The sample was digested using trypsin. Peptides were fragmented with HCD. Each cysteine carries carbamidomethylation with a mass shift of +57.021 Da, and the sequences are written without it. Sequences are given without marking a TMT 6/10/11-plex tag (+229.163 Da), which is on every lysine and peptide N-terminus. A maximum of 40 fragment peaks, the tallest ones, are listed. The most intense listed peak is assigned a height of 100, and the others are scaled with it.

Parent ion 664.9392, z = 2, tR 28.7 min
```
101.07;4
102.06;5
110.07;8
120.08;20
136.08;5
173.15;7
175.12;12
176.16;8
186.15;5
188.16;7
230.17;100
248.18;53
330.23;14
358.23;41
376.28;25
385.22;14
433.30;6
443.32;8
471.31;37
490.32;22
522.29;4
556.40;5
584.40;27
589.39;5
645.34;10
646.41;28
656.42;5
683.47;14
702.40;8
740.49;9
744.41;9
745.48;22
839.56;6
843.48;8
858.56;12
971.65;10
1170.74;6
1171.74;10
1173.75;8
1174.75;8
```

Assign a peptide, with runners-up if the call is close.
QLIVGVNK
Estimated probability: 0.98
Also possible: none close

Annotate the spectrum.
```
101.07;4 immonium Q
102.06;5 unassigned
110.07;8 unassigned
120.08;20 unassigned
136.08;5 unassigned
173.15;7 unassigned
175.12;12 unassigned
176.16;8 unassigned
186.15;5 unassigned
188.16;7 unassigned
230.17;100 tag ion
248.18;53 unassigned
330.23;14 a1
358.23;41 b1
376.28;25 y1
385.22;14 unassigned
433.30;6 unassigned
443.32;8 a2
471.31;37 b2
490.32;22 y2
522.29;4 unassigned
556.40;5 a3
584.40;27 b3
589.39;5 y3
645.34;10 unassigned
646.41;28 y4
656.42;5 prec-NH3 2+
683.47;14 b4
702.40;8 unassigned
740.49;9 b5
744.41;9 unassigned
745.48;22 y5
839.56;6 b6
843.48;8 unassigned
858.56;12 y6
971.65;10 y7
1170.74;6 unassigned
1171.74;10 unassigned
1173.75;8 unassigned
1174.75;8 unassigned
```

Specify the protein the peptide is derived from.
Elongation factor 1-alpha 1 (EEF1A1, P68104), residues 147 to 154; it is shared, with other genes numbering 3.